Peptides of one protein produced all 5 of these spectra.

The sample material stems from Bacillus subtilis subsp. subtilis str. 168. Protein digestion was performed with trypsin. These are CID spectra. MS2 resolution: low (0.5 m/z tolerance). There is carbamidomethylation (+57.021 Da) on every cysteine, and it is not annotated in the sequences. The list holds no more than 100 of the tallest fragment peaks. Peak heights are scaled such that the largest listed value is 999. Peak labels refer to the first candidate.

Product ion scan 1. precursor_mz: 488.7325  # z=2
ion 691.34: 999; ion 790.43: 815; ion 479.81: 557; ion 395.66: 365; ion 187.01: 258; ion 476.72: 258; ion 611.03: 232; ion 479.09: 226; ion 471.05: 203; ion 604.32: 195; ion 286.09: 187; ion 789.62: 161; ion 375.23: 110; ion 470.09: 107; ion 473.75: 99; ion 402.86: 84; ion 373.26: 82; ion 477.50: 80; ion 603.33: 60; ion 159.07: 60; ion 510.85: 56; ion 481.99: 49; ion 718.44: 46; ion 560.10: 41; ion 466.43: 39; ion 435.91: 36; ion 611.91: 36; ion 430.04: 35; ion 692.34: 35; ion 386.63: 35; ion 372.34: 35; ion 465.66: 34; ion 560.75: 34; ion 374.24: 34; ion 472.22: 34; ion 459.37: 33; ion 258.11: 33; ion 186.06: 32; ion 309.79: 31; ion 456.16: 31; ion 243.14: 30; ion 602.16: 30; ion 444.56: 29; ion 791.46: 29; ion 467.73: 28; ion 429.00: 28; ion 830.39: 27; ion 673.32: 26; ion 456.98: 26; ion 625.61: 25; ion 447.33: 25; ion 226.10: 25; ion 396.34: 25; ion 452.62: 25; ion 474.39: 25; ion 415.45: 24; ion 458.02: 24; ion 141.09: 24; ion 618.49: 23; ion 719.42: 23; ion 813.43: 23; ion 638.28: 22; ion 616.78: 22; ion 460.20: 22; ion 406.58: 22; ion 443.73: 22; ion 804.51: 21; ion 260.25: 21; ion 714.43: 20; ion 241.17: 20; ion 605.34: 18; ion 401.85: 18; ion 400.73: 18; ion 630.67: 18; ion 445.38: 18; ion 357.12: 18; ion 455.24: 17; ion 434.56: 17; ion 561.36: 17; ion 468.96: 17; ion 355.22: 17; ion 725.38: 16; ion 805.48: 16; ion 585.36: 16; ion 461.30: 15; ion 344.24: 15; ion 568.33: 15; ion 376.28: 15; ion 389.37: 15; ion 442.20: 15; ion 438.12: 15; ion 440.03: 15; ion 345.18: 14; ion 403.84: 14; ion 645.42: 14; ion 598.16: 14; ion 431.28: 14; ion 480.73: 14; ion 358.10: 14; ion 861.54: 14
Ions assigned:
m/z 260.25: y2
m/z 604.32: y5
m/z 691.34: y6
m/z 790.43: y7
m/z 395.66: y7^2
m/z 187.01: b2
m/z 286.09: b3
m/z 373.26: b4
m/z 603.33: b6
m/z 830.39: b8
m/z 673.32: y6-18
m/z 470.09: b5-18
m/z 813.43: b8-17
m/z 159.07: a2
m/z 258.11: a3
m/z 479.81: p-18^2
m/z 605.34: y5 isotope
m/z 692.34: y6 isotope
m/z 791.46: y7 isotope
Peptide matches:
* GEVSDDNLK (firm, 99%)

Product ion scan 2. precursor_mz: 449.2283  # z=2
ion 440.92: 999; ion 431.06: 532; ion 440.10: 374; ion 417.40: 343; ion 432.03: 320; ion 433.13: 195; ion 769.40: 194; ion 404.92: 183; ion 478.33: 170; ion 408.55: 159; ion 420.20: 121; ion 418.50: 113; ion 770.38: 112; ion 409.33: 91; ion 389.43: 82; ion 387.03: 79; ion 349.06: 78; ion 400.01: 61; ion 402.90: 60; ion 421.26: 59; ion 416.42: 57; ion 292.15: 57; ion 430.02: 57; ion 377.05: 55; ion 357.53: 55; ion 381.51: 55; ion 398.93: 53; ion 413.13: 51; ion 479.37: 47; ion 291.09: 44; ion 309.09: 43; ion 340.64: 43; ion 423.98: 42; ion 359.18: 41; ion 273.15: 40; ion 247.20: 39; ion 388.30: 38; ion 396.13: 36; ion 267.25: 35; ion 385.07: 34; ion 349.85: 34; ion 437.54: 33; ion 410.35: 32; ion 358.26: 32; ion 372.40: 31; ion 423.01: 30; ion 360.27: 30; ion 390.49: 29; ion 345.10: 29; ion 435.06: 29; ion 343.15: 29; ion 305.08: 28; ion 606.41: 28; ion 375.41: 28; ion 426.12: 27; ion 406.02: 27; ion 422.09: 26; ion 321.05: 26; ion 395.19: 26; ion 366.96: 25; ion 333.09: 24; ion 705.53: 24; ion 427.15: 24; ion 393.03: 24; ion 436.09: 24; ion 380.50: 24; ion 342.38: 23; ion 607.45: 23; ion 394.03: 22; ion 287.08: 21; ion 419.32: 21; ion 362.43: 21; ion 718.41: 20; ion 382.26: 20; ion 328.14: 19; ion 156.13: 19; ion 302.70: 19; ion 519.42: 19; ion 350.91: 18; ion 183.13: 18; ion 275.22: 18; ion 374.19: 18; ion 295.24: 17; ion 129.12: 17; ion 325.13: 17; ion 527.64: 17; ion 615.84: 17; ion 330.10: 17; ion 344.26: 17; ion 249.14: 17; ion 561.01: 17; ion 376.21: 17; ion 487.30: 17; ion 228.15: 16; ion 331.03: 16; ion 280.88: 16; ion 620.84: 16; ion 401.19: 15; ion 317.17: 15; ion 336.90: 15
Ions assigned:
m/z 267.25: y2
m/z 478.33: y4
m/z 769.40: y6
m/z 292.15: b2
m/z 420.20: b3
m/z 440.10: p-18^2
m/z 479.37: y4 isotope
m/z 770.38: y6 isotope
Peptide matches:
* KYKPNM[Oxidation]T (firm, 99%)

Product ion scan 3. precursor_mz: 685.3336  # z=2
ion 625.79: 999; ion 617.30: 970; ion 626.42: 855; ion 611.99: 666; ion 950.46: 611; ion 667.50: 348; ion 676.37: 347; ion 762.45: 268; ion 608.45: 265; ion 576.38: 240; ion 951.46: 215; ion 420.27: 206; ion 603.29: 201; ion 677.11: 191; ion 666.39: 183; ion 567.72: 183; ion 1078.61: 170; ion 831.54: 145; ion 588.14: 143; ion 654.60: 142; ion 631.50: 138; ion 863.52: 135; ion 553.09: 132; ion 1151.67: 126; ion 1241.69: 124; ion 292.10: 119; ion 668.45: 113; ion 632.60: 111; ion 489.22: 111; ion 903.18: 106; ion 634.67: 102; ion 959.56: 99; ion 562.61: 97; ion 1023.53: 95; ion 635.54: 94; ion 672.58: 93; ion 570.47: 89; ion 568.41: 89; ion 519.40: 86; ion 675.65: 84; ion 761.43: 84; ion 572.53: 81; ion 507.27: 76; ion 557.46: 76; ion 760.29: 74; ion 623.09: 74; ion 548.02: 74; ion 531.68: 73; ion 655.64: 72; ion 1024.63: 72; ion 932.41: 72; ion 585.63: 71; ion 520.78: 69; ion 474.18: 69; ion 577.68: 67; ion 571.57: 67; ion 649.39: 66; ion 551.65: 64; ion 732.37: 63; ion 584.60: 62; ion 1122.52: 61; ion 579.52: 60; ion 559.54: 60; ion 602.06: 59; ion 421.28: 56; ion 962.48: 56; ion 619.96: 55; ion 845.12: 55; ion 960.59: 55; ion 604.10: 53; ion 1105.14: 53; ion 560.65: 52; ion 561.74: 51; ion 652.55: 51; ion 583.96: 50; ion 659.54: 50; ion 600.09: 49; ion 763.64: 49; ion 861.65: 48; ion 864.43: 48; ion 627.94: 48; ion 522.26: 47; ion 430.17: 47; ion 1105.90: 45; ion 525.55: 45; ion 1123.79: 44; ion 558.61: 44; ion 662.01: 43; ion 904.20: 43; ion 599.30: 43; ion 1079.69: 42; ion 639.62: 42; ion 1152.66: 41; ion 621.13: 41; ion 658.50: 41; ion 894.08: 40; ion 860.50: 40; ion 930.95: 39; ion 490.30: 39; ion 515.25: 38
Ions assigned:
m/z 507.27: y4
m/z 608.45: y5
m/z 950.46: y8
m/z 1078.61: y9
m/z 1241.69: y10
m/z 420.27: b3
m/z 631.50: b5
m/z 762.45: b6
m/z 863.52: b7
m/z 1023.53: b8
m/z 1151.67: b9
m/z 576.38: b9^2
m/z 625.79: b10^2
m/z 932.41: y8-18
m/z 676.37: p-18^2
m/z 421.28: b3 isotope
m/z 763.64: b6 isotope
m/z 864.43: b7 isotope
m/z 951.46: y8 isotope
m/z 1024.63: b8 isotope
m/z 1079.69: y9 isotope
m/z 1152.66: b9 isotope
Peptide matches:
* KYKPNMTCQVT (firm, 99%)

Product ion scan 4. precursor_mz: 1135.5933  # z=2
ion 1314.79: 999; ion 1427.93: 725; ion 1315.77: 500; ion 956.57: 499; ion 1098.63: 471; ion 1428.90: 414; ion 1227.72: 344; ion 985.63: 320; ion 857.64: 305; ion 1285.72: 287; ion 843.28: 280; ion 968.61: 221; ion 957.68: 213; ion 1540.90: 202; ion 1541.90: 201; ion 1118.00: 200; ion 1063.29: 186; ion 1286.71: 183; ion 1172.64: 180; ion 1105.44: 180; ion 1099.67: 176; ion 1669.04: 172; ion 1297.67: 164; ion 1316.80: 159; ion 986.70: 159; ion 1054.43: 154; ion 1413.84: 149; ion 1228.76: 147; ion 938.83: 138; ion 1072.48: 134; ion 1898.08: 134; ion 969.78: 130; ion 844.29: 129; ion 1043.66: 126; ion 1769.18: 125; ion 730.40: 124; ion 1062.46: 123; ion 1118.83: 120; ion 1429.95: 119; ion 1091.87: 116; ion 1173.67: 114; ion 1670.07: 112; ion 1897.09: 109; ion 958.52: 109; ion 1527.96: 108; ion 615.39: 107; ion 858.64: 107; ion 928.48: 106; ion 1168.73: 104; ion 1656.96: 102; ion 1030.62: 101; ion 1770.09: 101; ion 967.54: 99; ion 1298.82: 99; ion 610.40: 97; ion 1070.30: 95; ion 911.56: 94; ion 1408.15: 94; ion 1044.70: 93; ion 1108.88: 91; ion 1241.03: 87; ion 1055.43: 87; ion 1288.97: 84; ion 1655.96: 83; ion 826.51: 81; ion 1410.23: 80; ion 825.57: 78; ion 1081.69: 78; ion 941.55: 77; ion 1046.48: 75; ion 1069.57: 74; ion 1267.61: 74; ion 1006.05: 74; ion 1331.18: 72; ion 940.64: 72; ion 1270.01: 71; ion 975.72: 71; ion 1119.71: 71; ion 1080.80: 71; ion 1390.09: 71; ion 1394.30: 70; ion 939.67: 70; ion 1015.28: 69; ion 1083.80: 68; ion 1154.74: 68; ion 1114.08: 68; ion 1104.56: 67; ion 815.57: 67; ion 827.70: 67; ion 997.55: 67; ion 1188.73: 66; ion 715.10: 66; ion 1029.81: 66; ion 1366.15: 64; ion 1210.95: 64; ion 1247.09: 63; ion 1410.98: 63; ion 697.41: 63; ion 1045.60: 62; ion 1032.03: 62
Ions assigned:
m/z 615.39: y5
m/z 857.64: y7
m/z 985.63: y8
m/z 1098.63: y9
m/z 1227.72: y10
m/z 1314.79: y11
m/z 1427.93: y12
m/z 1540.90: y13
m/z 1669.04: y14
m/z 730.40: b7
m/z 956.57: b9
m/z 1043.66: b10
m/z 1172.64: b11
m/z 1285.72: b12
m/z 1413.84: b13
m/z 1527.96: b14
m/z 1655.96: b15
m/z 1897.09: b17
m/z 1006.05: b18^2
m/z 967.54: y8-18
m/z 968.61: y8-17
m/z 1080.80: y9-18
m/z 1081.69: y9-17
m/z 825.57: b8-18
m/z 826.51: b8-17
m/z 1154.74: b11-18
m/z 1267.61: b12-18
m/z 815.57: a8
m/z 928.48: a9
m/z 858.64: y7 isotope
m/z 957.68: b9 isotope
m/z 969.78: y8-17 isotope
m/z 986.70: y8 isotope
m/z 1044.70: b10 isotope
m/z 1099.67: y9 isotope
m/z 1173.67: b11 isotope
m/z 1228.76: y10 isotope
m/z 1286.71: b12 isotope
m/z 1315.77: y11 isotope
m/z 1428.90: y12 isotope
m/z 1541.90: y13 isotope
m/z 1656.96: b15 isotope
m/z 1670.07: y14 isotope
m/z 1898.08: b17 isotope
Peptide matches:
* SKEGAEQIISEIQNQLQNLK (firm, 99%)

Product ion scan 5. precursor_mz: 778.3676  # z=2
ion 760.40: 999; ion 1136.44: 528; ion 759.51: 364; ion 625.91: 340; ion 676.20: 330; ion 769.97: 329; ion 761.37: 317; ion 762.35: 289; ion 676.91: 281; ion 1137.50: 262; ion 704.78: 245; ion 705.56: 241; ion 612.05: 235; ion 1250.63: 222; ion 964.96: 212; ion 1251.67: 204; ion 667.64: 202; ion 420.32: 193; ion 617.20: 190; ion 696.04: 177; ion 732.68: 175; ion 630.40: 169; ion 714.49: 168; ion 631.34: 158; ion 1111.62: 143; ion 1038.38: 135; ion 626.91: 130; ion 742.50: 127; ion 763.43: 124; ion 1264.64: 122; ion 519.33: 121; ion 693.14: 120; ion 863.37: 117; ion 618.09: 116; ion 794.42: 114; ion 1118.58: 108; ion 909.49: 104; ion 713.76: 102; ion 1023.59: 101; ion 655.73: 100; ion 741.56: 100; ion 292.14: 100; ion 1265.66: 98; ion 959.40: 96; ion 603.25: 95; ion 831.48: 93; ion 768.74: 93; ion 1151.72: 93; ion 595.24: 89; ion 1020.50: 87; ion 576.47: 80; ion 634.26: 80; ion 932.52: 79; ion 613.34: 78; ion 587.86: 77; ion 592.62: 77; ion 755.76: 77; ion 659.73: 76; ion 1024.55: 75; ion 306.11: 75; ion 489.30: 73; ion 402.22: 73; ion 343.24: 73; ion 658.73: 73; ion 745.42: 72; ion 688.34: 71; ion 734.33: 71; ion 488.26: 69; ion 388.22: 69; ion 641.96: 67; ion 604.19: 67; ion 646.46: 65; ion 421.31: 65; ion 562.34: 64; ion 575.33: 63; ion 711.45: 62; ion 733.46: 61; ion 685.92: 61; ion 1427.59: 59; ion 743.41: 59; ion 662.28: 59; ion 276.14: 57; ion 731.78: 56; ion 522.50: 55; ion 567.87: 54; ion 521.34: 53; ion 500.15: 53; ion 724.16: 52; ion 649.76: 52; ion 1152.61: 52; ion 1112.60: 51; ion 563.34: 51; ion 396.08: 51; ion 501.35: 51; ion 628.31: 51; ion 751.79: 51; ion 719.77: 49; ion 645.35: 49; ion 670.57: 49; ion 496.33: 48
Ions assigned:
m/z 306.11: y3
m/z 693.14: y6
m/z 794.42: y7
m/z 1136.44: y10
m/z 1264.64: y11
m/z 1427.59: y12
m/z 714.49: y12^2
m/z 292.14: b2
m/z 420.32: b3
m/z 631.34: b5
m/z 863.37: b7
m/z 1023.59: b8
m/z 576.47: b9^2
m/z 1250.63: b10
m/z 625.91: b10^2
m/z 402.22: b3-18
m/z 613.34: b5-18
m/z 745.42: b6-17
m/z 489.30: a4
m/z 603.25: a5
m/z 676.20: y6-17 or b11^2
m/z 421.31: b3 isotope
m/z 1024.55: b8 isotope
m/z 1137.50: y10 isotope
m/z 1251.67: b10 isotope
m/z 1265.66: y11 isotope
Peptide matches:
* KYKPNMTCQVTGE (firm, 99%)

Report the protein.
Transition state regulatory protein AbrB (abrB, P08874).

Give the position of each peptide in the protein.
KYKPNMT (49-55), KYKPNMTCQVT (49-59), KYKPNMTCQVTGE (49-61), GEVSDDNLK (60-68), SKEGAEQIISEIQNQLQNLK (77-96).

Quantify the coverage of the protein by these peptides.
They account for 40 of the protein's 96 residues (42%).